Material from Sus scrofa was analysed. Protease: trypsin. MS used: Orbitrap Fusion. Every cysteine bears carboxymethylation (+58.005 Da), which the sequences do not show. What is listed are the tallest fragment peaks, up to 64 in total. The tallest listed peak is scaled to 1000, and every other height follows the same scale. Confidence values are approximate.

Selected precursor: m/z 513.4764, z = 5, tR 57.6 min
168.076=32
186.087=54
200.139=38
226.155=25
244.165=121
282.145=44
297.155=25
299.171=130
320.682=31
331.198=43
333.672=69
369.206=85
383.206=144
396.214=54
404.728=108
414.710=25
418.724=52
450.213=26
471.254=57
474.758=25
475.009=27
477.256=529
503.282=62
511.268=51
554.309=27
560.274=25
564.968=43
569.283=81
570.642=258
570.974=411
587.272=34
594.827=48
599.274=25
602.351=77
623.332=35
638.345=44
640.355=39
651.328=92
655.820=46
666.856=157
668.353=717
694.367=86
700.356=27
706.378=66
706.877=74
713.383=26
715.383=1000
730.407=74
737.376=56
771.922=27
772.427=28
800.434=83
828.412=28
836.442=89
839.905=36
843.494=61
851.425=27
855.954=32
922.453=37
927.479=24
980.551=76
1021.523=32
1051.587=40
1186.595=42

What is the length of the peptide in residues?
Length: 25 residues.

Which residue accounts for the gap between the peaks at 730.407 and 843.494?
The distance between the peaks is 113.087, which fits the residue mass of leucine or isoleucine (L/I), 113.084.

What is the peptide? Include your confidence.
VGLHFNPAQGLPGSHAHLQVTASPK
Estimated probability: 0.99

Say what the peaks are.
244.165: y2, 331.198: y3, 503.282: y5, 602.351: y6, 730.407: y7, 843.494: y8, 980.551: y9, 1051.587: y10, 594.827: y11^2, 638.345: y12^2, 666.856: y13^2, 715.383: y14^2, 477.256: y14^3, 771.922: y15^2, 800.434: y16^2, 554.309: b5, 668.353: b6, 383.206: b7^2, 836.442: b8, 418.724: b8^2, 1021.523: b10, 511.268: b10^2, 226.155: y2-H2O, 713.383: y7-NH3, 706.378: y14-H2O^2, 855.954: y17-NH3^2, 651.328: b6-NH3, 640.355: a6, 186.087: int QG, 297.155: int PAQ, 299.171: int QGL, 450.213: int PGSHA, 587.272: int PGSHAH, 706.877: y14-H2O^2 isotope, 772.427: y15^2 isotope

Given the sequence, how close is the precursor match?
Calc. m/z 513.4764, error 0.0 ppm.

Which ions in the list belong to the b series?
b5, b6, b7, b8 and b10.

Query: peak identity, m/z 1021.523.
mz=1021.523; ion=b10; description=the first 10 residues (VGLHFNPAQG), charge 1+